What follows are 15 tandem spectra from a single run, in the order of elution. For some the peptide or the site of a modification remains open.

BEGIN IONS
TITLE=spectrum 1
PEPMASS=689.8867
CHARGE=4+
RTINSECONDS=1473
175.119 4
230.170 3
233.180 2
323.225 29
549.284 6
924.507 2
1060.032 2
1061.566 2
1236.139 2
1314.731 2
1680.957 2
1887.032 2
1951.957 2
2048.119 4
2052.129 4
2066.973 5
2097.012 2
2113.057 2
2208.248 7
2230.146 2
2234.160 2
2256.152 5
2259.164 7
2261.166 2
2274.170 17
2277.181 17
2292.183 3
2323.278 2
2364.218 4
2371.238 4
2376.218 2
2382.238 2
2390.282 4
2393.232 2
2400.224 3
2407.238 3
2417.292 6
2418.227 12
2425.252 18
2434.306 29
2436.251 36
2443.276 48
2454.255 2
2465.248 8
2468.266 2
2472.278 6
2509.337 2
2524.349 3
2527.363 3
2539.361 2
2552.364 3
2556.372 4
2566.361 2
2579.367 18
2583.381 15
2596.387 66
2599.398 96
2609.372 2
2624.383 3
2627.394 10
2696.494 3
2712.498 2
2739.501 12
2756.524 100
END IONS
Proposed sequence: unassigned

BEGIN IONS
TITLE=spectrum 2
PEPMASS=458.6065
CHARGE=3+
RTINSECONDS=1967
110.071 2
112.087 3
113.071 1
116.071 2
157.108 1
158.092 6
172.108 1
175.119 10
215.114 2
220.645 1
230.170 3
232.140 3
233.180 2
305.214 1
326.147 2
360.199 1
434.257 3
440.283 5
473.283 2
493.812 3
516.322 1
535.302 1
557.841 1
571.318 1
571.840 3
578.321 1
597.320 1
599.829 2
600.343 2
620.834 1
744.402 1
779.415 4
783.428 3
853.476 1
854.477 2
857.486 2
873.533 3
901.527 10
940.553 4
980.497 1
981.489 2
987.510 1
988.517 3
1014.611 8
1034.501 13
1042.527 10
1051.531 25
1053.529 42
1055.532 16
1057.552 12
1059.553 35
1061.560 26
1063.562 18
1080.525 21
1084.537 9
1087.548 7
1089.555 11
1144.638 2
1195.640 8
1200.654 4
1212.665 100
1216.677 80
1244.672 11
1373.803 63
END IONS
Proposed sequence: unknown

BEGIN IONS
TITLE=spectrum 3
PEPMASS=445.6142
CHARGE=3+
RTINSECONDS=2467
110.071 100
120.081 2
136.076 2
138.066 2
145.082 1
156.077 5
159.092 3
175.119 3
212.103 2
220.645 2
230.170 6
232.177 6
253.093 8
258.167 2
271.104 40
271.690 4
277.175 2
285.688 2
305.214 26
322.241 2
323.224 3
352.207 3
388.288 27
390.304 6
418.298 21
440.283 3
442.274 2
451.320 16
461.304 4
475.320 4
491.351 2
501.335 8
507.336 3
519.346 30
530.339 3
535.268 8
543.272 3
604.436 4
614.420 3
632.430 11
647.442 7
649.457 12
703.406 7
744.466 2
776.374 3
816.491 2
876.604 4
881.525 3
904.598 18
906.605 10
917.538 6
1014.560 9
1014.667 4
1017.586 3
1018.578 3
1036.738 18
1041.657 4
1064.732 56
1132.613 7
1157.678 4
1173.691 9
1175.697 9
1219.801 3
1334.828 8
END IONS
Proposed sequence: [TMTpro]-LTLRC[Carbamidomethyl]LVR - low, 40%; something unlisted - low, 60%
Identified fragments: 175.119 y1 +R; 703.406 y5; 352.207 y5(2+); 816.491 y6 +L; 917.538 y7 +T; 418.298 b1 +[TMTpro]-L; 519.346 b2 +T; 632.430 b3 +L; 501.335 b2-H2O; 614.420 b3-H2O; 390.304 a1; 491.351 a2; 604.436 a3; 1334.828 p; 305.214 tag ion

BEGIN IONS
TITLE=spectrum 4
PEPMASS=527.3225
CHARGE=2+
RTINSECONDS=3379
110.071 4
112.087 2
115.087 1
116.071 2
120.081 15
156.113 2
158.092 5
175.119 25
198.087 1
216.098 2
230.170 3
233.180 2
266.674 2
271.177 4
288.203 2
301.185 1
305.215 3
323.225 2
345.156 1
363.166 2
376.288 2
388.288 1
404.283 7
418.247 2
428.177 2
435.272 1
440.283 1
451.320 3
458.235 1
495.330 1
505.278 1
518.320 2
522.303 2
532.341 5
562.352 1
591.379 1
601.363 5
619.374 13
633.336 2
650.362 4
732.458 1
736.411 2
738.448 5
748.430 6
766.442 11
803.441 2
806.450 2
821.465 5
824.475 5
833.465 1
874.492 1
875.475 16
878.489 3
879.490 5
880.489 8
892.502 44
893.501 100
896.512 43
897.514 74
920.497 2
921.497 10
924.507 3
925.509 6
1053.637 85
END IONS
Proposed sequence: [TMTpro]-GLGSFLR - low, 50%; something unlisted - low, 50%
Identified fragments: 175.119 y1 +R; 288.203 y2 +L; 435.272 y3 +F; 522.303 y4 +S; 532.341 b3 +[TMTpro]-GLG; 619.374 b4 +S; 766.442 b5 +F; 158.092 y1-NH3; 271.177 y2-NH3; 418.247 y3-NH3; 505.278 y4-NH3; 601.363 b4-H2O; 748.430 b5-H2O; 591.379 a4; 738.448 a5; 518.320 p-H2O(2+); 1053.637 p; 112.087 Imm-R-NH3; 120.081 Imm-F; 305.215 tag ion

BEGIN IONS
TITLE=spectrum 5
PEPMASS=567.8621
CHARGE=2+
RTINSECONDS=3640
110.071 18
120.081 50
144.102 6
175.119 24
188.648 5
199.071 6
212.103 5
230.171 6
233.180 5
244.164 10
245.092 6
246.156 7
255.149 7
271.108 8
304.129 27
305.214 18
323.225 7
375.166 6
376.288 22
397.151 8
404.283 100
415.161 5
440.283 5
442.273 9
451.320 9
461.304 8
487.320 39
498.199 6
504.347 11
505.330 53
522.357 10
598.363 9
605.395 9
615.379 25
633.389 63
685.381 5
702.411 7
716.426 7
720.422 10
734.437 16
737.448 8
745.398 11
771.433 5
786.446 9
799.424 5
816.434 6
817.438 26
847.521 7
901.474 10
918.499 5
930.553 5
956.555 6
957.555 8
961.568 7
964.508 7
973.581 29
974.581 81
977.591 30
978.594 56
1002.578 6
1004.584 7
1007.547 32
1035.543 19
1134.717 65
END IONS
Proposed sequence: [TMTpro]-TLNTLLR - very low, 25%; [TMTpro]-GLASTLLR - very low, 20%; something unlisted - low, 55%
The fragments do not clearly separate these candidates.
Identified fragments under the best match: 175.119 y1 +R; 633.389 b3 +[TMTpro]-TLN; 734.437 b4 +T; 847.521 b5 +L; 598.363 y5-H2O; 615.379 b3-H2O; 716.426 b4-H2O; 605.395 a3; 1134.717 p; 305.214 tag ion

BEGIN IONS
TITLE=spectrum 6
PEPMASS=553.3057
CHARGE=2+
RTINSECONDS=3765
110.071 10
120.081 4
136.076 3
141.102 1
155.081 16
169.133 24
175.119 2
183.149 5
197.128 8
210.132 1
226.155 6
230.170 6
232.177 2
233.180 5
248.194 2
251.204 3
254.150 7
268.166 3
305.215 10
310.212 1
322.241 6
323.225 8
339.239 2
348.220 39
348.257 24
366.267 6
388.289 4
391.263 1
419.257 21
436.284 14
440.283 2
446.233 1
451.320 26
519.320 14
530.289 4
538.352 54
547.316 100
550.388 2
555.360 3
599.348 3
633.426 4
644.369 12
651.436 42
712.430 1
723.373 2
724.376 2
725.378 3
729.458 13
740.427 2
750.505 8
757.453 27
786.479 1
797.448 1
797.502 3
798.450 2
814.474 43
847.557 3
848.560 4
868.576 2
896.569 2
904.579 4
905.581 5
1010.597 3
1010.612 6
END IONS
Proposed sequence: not identified

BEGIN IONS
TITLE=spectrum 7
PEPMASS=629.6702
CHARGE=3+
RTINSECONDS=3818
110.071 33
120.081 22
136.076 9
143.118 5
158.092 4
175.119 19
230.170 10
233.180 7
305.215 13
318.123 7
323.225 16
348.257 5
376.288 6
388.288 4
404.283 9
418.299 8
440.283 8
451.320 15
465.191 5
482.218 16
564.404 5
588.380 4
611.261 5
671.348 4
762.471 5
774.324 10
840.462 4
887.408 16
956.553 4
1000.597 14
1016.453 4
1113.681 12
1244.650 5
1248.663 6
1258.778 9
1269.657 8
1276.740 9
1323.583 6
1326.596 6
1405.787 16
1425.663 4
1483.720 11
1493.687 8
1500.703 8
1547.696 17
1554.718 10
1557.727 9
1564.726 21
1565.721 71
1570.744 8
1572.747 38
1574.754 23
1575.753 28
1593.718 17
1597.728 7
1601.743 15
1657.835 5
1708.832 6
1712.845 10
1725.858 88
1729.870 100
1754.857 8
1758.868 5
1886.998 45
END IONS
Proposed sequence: unknown

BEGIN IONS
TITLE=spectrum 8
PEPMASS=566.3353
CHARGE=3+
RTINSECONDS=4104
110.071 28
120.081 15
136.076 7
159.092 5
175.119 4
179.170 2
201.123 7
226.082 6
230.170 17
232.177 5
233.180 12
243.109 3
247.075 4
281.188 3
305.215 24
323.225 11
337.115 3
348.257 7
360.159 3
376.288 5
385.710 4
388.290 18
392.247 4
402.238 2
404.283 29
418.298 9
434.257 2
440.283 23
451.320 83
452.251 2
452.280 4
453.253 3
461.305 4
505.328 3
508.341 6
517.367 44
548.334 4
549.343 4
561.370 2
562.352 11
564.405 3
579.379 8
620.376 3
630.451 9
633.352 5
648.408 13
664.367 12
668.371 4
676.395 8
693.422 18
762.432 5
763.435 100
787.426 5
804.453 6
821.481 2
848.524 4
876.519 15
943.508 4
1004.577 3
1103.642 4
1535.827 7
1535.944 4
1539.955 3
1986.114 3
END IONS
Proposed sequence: [TMTpro]-VLMDLQNQK[TMTpro] - very high, 99%
Identified fragments: 451.320 y1 +K[TMTpro]; 579.379 y2 +Q; 693.422 y3 +N; 821.481 y4 +Q; 404.283 b1 +[TMTpro]-V; 517.367 b2 +L; 648.408 b3 +M; 763.435 b4 +D; 876.519 b5 +L; 1004.577 b6 +Q; 561.370 y2-H2O; 562.352 y2-NH3; 676.395 y3-NH3; 804.453 y4-NH3; 376.288 a1; 848.524 a5; 243.109 int(QN); 247.075 int(MD); 360.159 int(LMD); 305.215 tag ion

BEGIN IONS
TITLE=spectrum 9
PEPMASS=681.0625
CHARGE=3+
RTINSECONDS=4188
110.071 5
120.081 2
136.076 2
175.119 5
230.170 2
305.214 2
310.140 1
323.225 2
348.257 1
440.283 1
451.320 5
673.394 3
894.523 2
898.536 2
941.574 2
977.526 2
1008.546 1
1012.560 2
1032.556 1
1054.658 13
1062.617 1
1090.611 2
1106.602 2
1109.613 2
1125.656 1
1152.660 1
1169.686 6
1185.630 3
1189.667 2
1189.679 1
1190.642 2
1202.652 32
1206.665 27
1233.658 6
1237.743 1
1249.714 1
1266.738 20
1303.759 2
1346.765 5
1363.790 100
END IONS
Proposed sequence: no peptide assigned

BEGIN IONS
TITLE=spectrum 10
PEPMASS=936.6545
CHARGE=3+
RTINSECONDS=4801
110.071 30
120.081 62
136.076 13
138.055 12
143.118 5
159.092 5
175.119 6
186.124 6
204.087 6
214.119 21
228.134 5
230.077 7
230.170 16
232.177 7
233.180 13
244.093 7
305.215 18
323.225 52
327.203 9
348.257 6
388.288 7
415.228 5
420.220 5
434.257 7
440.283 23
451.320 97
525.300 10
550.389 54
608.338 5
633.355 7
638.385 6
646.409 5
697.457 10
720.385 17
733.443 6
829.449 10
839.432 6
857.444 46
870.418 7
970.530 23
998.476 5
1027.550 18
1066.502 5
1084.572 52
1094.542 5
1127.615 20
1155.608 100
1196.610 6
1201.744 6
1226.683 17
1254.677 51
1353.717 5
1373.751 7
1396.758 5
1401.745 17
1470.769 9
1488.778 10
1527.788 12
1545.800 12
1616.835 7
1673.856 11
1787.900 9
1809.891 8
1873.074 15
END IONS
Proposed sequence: not identified

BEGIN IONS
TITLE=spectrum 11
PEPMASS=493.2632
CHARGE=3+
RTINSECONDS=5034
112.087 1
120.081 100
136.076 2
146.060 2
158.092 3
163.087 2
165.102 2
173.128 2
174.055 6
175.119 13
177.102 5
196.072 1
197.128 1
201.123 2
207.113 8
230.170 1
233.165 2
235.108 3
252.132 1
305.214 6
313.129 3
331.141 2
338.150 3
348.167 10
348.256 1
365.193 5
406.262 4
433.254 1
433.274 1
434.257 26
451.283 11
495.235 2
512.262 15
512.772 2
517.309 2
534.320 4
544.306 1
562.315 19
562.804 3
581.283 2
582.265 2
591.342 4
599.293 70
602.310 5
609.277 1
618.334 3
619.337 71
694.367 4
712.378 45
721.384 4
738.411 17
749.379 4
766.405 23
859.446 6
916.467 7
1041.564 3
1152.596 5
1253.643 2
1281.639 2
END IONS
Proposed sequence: unidentified

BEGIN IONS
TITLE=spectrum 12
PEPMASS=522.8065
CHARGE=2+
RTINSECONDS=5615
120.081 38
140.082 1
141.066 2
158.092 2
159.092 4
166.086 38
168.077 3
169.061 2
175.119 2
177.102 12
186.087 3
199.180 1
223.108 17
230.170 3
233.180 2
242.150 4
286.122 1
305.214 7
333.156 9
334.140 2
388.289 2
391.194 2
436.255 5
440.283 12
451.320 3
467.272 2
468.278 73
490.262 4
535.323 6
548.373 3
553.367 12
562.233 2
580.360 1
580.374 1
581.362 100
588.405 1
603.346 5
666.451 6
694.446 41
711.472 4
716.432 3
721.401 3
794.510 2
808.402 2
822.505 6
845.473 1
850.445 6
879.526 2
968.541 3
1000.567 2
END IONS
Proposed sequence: unidentified

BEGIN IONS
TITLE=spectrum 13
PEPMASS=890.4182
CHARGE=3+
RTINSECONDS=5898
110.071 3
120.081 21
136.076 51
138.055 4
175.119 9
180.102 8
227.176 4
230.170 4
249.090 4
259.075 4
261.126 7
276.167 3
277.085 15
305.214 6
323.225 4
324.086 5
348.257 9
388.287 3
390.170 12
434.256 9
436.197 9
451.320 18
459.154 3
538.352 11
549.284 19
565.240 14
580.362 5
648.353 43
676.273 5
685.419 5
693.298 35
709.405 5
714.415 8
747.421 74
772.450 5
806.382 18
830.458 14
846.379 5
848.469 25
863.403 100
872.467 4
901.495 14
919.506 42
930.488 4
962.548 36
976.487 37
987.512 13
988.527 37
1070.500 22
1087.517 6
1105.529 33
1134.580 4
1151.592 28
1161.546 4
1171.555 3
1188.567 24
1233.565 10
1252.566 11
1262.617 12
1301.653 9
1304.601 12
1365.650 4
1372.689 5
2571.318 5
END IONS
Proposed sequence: no confident match

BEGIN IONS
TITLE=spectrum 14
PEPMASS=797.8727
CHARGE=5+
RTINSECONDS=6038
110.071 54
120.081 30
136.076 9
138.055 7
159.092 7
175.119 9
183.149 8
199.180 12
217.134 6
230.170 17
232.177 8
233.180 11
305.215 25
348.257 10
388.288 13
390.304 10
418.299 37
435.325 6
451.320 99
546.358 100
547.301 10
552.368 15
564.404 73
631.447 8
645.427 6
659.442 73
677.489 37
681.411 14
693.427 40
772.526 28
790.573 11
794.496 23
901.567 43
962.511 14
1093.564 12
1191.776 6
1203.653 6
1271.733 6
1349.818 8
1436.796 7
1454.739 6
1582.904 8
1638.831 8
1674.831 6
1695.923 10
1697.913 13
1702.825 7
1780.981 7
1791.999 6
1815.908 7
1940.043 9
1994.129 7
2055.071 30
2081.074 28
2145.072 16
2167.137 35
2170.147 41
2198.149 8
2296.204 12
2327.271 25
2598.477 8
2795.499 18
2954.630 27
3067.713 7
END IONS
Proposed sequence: no peptide assigned

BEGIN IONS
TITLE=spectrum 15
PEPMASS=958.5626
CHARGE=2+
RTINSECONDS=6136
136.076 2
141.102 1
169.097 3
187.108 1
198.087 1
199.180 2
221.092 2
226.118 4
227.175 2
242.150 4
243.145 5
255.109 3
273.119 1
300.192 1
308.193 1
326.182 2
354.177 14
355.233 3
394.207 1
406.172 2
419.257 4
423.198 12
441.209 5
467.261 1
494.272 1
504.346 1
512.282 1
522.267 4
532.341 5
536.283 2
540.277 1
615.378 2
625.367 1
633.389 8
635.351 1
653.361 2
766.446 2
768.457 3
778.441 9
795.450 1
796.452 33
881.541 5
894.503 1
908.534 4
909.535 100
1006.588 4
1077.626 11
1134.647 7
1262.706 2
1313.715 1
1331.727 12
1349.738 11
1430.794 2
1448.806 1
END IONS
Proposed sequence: unidentified

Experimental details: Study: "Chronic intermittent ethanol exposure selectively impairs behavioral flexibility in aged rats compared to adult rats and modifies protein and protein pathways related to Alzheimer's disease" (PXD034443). Derived from Rattus norvegicus. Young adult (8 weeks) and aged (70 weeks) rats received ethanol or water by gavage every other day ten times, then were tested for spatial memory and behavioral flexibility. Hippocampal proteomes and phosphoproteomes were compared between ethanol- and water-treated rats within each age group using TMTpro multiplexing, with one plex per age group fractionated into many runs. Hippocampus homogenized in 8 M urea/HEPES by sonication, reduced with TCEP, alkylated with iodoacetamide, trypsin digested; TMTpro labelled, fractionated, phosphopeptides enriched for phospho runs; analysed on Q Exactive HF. Recorded for this sample: material: hippocampus; time: aged (70 weeks old at start); tmt mix: ethanol gavage and water gavage rats; fraction: 13. Proteolytic enzyme: trypsin. Data were collected on Q Exactive HF.